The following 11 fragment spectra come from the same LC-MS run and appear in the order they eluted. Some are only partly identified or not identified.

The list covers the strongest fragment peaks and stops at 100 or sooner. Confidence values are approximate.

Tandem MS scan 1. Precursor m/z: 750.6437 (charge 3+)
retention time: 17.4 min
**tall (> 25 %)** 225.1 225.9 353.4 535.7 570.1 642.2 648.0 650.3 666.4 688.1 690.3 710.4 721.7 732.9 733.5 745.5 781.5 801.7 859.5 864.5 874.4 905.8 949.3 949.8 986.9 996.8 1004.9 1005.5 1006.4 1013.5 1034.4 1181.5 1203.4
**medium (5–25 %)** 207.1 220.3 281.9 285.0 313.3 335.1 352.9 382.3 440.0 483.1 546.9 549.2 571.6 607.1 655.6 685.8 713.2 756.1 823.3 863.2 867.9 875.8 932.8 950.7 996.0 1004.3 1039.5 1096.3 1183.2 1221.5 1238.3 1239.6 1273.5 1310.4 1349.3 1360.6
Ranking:
1. SHQSSYGQHGSGSSQSSGYGQH (0.99)
Calculated monoisotopic mass: 2248.9118 Da
Backbone bonds with an ion: 9 of 21
Cleavage: one end was not made by the enzyme
Order not fixed by the main ion series: S5-Y6, G7-Q8, H9-G10, S11-G12, S13-S16, S17-H22
Assigned peaks: b2-H2O+ 207.1, b2+ 225.1, b3-H2O+ 335.1, b10++ 535.7, b12++ 607.1, b14-NH3++ or b14-H2O++ 685.8, y14++ 688.1, b6+ 690.3, y21+++ 721.7, b16++ 801.7, y18++ 905.8, y19++ 949.3, y20++ 1013.5, y12+ 1181.5, y13-NH3+ 1221.5

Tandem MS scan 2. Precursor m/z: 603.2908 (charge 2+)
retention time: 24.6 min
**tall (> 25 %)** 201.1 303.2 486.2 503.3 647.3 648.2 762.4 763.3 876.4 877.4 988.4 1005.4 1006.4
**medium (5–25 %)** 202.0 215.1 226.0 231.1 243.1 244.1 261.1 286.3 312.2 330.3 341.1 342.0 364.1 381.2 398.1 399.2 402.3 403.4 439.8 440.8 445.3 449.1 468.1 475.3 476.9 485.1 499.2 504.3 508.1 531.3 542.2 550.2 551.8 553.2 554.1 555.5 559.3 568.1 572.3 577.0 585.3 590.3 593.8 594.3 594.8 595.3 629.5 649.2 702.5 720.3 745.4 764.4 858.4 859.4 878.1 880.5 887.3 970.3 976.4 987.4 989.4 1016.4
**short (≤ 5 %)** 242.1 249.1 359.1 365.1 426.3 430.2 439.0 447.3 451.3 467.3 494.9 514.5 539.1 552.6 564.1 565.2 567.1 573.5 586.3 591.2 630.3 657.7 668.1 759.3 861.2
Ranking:
1. SLENDGSTVQR (0.99)
Calculated monoisotopic mass: 1204.5684 Da
Backbone bonds with an ion: 8 of 10
Cleavage: one end was not made by the enzyme
Order not fixed by the main ion series: S1-L2, Q10-R11
Assigned peaks: b2+ 201.1, y2+ 303.2, b3-H2O+ 312.2, b3+ 330.3, y3+ 402.3, y3+ isotope 403.4, b4-H2O+ 426.3, y4-NH3+ 486.2, y4+ 503.3, y4+ isotope 504.3, b5-NH3+ 542.2, b5+ 559.3, y5+ 590.3, y5+ isotope 591.2, y6+ 647.3, y6+ isotope 648.2, y7+ 762.4, y7+ isotope 763.3, y8-H2O+ 858.4, y8-NH3+ 859.4, y8+ 876.4, y8+ isotope 877.4, y9-H2O+ 987.4, y9+ 1005.4, y9+ isotope 1006.4

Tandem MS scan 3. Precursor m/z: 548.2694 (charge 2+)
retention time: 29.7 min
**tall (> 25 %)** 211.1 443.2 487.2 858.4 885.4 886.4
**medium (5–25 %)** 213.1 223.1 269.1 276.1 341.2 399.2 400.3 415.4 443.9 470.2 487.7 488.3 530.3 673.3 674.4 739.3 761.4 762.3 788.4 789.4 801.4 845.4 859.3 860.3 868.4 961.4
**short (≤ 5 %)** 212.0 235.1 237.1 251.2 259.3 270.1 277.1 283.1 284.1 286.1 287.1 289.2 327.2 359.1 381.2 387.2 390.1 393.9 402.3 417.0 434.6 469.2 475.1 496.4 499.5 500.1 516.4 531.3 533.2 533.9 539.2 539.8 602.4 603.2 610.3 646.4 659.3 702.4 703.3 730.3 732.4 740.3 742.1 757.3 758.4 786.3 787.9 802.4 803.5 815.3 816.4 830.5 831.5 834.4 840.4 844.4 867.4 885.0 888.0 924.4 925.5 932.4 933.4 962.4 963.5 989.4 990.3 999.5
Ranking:
1. PLPDADPNEK (0.99)
Calculated monoisotopic mass: 1094.5244 Da
Backbone bonds with an ion: 6 of 9
Cleavage: one end was not made by the enzyme
Order not fixed by the main ion series: P1-L2, P7-N8, E9-K10
Assigned peaks: b2+ 211.1, y2+ 276.1, y8++ 443.2, y4-H2O+ 469.2, y4-NH3+ 470.2, y4+ 487.2, y5+ 602.4, y6+ 673.3, y6+ isotope 674.4, y7+ 788.4, y7+ isotope 789.4, y8-H2O+ 867.4, y8-NH3+ 868.4, y8+ 885.4, y8+ isotope 886.4, b9-NH3+ 932.4, b9-NH3+ isotope 933.4

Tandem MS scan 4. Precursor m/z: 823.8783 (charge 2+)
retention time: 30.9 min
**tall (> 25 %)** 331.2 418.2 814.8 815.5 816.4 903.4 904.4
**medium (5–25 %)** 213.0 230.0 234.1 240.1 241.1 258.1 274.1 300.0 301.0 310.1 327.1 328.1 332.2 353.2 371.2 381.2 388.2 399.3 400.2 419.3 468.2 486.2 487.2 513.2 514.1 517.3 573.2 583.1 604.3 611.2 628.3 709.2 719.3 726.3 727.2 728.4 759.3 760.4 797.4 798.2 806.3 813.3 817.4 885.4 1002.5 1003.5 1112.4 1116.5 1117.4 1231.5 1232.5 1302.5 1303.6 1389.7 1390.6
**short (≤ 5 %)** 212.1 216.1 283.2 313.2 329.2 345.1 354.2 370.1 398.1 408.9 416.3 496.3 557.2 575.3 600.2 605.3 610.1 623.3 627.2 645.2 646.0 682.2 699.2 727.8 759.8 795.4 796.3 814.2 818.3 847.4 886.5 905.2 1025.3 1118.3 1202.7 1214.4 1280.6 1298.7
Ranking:
1. QESADNVSPDSVSPSK (0.99)
Calculated monoisotopic mass: 1645.7431 Da
Backbone bonds with an ion: 14 of 15
Cleavage: one end was not made by the enzyme
Order not fixed by the main ion series: S15-K16
Assigned peaks: y2-H2O+ 216.1, a2+ 230.0, y2+ 234.1, b2-H2O+ 240.1, b2-NH3+ 241.1, b2+ 258.1, y3-H2O+ 313.2, b3-H2O+ 327.1, b3-NH3+ 328.1, y3+ 331.2, b3+ 345.1, a4+ 388.2, b4-H2O+ 398.1, b4-NH3+ 399.3, b4+ 416.3, y4+ 418.2, y4+ isotope 419.3, b5-H2O+ 513.2, y5+ 517.3, y6+ 604.3, y6+ isotope 605.3, b6-H2O+ 627.2, b6-NH3+ 628.3, b6+ 645.2, y7+ 719.3, b7-H2O+ 726.3, b7-NH3+ 727.2, y15++ 759.8, b8-H2O+ 813.3, b8-H2O+ isotope 814.2, precursor-H2O++ 814.8, y8+ 816.4, y8+ isotope 817.4, y9-H2O+ 885.4, y9+ 903.4, y9+ isotope 904.4, y10+ 1002.5, y10+ isotope 1003.5, b11-H2O+ 1112.4, y11+ 1116.5, y11+ isotope 1117.4, y12+ 1231.5, y12+ isotope 1232.5, y13+ 1302.5, y13+ isotope 1303.6, y14+ 1389.7, y14+ isotope 1390.6

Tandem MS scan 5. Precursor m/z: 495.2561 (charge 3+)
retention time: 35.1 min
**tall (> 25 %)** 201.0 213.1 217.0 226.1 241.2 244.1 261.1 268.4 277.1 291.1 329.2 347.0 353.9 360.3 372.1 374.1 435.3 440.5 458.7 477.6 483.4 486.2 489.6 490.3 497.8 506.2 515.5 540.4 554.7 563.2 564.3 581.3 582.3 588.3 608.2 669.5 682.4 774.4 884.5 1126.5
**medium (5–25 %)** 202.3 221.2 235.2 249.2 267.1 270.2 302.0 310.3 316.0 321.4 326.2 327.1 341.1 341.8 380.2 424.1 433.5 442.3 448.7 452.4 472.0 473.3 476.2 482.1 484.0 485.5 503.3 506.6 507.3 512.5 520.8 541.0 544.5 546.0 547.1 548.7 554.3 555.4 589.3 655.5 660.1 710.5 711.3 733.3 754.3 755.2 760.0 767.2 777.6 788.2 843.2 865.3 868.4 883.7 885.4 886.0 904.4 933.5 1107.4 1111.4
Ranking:
1. KEVSHEWDLVNK (0.99)
Calculated monoisotopic mass: 1482.7467 Da
Backbone bonds with an ion: 8 of 11
Cleavage: one end was not made by the enzyme
Order not fixed by the main ion series: K1-S4
Assigned peaks: y2+ 261.1, b5++ 291.1, a3+ 329.2, y3+ 360.3, b7++ 448.7, y7++ 452.4, y4+ 473.3, precursor-H2O+++ 489.6, b8++ 506.2, y8++ 520.8, b9++ or b5-H2O+ 563.2, b5+ 581.3, y5+ 588.3, b11++ 669.5, y6+ 774.4

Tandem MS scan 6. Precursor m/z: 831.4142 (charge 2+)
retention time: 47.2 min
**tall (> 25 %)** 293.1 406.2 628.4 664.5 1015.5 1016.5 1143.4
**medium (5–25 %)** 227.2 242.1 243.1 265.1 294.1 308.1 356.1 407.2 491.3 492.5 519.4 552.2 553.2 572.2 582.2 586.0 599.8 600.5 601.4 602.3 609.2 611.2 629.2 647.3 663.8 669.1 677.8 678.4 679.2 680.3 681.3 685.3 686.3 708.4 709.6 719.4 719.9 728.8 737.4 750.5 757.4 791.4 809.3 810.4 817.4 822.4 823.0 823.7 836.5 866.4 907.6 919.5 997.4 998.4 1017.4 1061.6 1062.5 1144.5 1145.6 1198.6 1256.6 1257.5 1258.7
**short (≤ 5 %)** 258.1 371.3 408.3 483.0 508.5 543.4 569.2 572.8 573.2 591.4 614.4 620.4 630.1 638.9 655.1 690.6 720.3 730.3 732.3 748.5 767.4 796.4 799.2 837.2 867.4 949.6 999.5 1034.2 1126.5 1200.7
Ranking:
1. YELLKPTSEHGVTGM (0.99)
Calculated monoisotopic mass: 1660.8131 Da
Backbone bonds with an ion: 10 of 14
Cleavage: one end was not made by the enzyme
Order not fixed by the main ion series: Y1-E2, P6-T7, T13-M15
Assigned peaks: a2+ 265.1, b2+ 293.1, y3+ 308.1, b3+ 406.2, y4+ 407.2, y4+ isotope 408.3, a4+ 491.3, b4+ 519.4, b10++ 599.8, y6+ 601.4, y6+ isotope 602.3, b11++ 628.4, b5+ 647.3, b12++ 677.8, y7+ 730.3, y8+ 817.4, y10-H2O+ 997.4, y10-H2O+ isotope 998.4, y10+ 1015.5, y10+ isotope 1016.5, b9+ 1061.6, b9+ isotope 1062.5, y11+ 1143.4, y11+ isotope 1144.5, b10+ 1198.6, y12+ 1256.6, y12+ isotope 1257.5

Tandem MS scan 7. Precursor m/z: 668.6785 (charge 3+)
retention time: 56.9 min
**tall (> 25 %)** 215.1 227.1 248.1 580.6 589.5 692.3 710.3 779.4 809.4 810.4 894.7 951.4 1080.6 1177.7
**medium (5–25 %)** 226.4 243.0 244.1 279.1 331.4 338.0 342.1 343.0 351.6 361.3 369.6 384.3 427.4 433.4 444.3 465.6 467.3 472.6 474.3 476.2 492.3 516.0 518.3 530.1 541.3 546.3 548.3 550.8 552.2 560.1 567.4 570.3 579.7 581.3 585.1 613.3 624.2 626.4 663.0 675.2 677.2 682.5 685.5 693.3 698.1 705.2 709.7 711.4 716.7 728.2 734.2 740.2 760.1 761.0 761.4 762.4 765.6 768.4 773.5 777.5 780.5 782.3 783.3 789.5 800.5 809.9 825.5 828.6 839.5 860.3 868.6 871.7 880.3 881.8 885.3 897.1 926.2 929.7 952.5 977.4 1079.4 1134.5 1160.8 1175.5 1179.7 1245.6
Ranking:
1. ELLEKDVPEGN(deam)SLSMITK (0.95)
Calculated monoisotopic mass: 2003.0133 Da
Backbone bonds with an ion: 10 of 17
Order not fixed by the main ion series: E1-L2, L3-V7, L13-S14, T17-K18
Assigned peaks: a2+ 215.1, b2+ 243.0, y2+ 248.1, y3+ 361.3, b4-H2O+ or y9-H2O++ 467.3, y4+ 492.3, y11++ 589.5, b5+ or b11++ 613.3, precursor-H2O+++ 663.0, y6+ 692.3, y6+ isotope 693.3, b6-H2O+ 710.3, b6-H2O+ isotope 711.4, y7+ 779.4, y7+ isotope 780.5, y16++ 881.8, y8+ 894.7, y9+ 951.4, y9+ isotope 952.5, y10+ 1080.6, y11+ 1177.7

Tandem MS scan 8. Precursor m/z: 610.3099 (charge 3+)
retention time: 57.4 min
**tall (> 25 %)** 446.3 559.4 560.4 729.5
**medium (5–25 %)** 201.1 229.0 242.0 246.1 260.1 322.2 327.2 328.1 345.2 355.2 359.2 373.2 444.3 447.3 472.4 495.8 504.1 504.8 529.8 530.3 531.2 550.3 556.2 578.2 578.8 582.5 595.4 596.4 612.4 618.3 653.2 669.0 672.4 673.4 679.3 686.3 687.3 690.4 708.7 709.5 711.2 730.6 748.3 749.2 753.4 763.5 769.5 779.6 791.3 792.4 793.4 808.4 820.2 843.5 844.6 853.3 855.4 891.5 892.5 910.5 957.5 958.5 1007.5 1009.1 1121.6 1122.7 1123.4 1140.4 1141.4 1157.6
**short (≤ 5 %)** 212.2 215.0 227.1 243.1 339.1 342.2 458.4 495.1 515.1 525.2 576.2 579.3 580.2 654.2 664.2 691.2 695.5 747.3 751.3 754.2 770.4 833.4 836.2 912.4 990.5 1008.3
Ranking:
1. GDSLVDNGNNNGLISIAR (0.99)
Calculated monoisotopic mass: 1827.9075 Da
Backbone bonds with an ion: 11 of 17
Cleavage: one end was not made by the enzyme
Order not fixed by the main ion series: G1-S3, D6-N9, A17-R18
Assigned peaks: y2+ 246.1, b3+ 260.1, b4-H2O+ 355.2, y3+ 359.2, b4+ 373.2, y4+ 446.3, y4+ isotope 447.3, b5+ 472.4, y5+ 559.4, y5+ isotope 560.4, y6+ 672.4, y6+ isotope 673.4, y7+ 729.5, y7+ isotope 730.6, b16++ 792.4, y8+ 843.5, y8+ isotope 844.6, b9-NH3+ 855.4, y9+ 957.5, b12+ 1157.6

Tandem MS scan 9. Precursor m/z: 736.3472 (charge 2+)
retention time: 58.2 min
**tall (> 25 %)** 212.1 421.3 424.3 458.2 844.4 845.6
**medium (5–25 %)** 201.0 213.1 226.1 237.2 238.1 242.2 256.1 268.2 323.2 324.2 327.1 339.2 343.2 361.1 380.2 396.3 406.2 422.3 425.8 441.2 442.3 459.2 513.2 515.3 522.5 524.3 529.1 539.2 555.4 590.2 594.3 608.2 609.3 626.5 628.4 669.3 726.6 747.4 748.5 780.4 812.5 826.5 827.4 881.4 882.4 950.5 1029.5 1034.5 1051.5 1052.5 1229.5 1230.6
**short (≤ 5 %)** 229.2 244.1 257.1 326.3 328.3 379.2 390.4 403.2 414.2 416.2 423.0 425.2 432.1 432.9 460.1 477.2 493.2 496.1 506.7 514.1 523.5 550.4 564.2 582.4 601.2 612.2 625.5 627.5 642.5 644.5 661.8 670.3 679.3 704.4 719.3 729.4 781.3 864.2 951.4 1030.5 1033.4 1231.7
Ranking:
1. VAPNMDPPQTPSAF (0.99)
Calculated monoisotopic mass: 1470.6813 Da
Backbone bonds with an ion: 8 of 13
Cleavage: one end was not made by the enzyme
Order not fixed by the main ion series: V1-P3, N4-M5, P8-Q9, A13-F14
Assigned peaks: y2+ 237.2, b3+ 268.2, y3+ 324.2, y4+ 421.3, y4+ isotope 422.3, b5+ 513.2, y5+ 522.5, y5+ isotope 523.5, b6+ 628.4, y7-H2O+ 729.4, y7+ 747.4, y7+ isotope 748.5, y8-H2O+ 826.5, y8+ 844.4, y8+ isotope 845.6, b9+ 950.5, b9+ isotope 951.4, b10-NH3+ 1034.5, b10+ 1051.5, b10+ isotope 1052.5

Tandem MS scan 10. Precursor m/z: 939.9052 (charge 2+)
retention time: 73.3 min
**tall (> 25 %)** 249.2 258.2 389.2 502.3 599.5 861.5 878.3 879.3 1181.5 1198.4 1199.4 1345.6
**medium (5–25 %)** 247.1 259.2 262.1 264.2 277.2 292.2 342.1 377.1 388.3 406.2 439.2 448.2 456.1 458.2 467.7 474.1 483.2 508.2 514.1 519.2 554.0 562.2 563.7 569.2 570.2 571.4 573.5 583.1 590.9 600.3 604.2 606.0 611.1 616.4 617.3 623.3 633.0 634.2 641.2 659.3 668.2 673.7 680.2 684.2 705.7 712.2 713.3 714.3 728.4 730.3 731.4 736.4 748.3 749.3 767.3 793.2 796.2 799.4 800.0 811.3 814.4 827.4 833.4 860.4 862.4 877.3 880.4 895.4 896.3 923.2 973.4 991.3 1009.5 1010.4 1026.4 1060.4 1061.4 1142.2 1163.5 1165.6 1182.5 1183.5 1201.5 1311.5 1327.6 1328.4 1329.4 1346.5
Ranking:
1. QYNLDNM(ox)MDGFYIAPA (0.65)
2. QYNLDNMM(ox)DGFYIAPA (0.35)
Assigned peaks under the best match: y3+ 258.2, a2+ 264.2, b2+ 292.2, b3-H2O+ 388.3, b3-NH3+ 389.2, b3+ 406.2, b4-NH3+ 502.3, b4+ 519.2, b5-H2O+ 616.4, b5-NH3+ 617.3, b5+ 634.2, b6-H2O+ 730.3, b6-NH3+ 731.4, b6+ 748.3, b7-NH3+ 878.3, b7-NH3+ isotope 879.3, b7+ 895.4, b8+ 1026.4, b10-NH3+ 1181.5, b10-NH3+ isotope 1182.5, b10+ 1198.4, b10+ isotope 1199.4, b11-H2O+ 1327.6, b11+ 1345.6, b11+ isotope 1346.5

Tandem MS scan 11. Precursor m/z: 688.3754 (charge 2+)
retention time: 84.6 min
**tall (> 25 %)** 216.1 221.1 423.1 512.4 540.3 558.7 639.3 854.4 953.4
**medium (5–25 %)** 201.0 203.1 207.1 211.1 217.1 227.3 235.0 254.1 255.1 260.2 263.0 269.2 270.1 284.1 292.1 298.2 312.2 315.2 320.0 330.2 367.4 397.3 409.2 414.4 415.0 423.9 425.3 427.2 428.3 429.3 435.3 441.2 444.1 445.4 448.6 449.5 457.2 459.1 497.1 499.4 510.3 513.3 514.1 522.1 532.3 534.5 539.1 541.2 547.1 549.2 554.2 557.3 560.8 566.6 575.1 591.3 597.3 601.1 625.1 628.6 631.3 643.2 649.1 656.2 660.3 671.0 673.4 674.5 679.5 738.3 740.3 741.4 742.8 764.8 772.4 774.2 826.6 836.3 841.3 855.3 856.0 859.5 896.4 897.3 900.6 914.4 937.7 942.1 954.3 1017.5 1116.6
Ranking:
1. TNVPLSELVYGAL (0.99)
Calculated monoisotopic mass: 1374.7395 Da
Backbone bonds with an ion: 7 of 12
Cleavage: one end was not made by the enzyme
Order not fixed by the main ion series: T1-N2, P4-E7, A12-L13
Assigned peaks: y2+ 203.1, b2+ 216.1, y3+ 260.2, b3-NH3+ 298.2, b3+ 315.2, y4+ 423.1, precursor-H2O++ 679.5, b7+ 741.4, b8+ 854.4, b8+ isotope 855.3, b9+ 953.4, b9+ isotope 954.3, b10+ 1116.6

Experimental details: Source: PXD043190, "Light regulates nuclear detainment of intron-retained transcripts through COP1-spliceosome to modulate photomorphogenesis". Species: Arabidopsis thaliana. The study asks how light and the E3 ligase COP1 control intron retention and nuclear detainment of intron-retained transcripts through the spliceosome during Arabidopsis seedling photomorphogenesis. For this proteomics part, tagged dominant cop1-6 suppressor proteins (DCS1–DCS6) were immunoprecipitated from overexpression lines, and co-purified proteins were identified to define the DCS interactomes and their links to the spliceosome. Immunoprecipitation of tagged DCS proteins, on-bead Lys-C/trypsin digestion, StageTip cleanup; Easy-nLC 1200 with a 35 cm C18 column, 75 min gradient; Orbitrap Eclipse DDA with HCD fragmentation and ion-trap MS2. Sample conditions: genotype: DCS5 overexpression (YFP tag); treatment: immunoprecipitation bait DCS5 (YFP tag). Digestion: trypsin. The fragments were produced by HCD. Fragment tolerance: 0.5 m/z.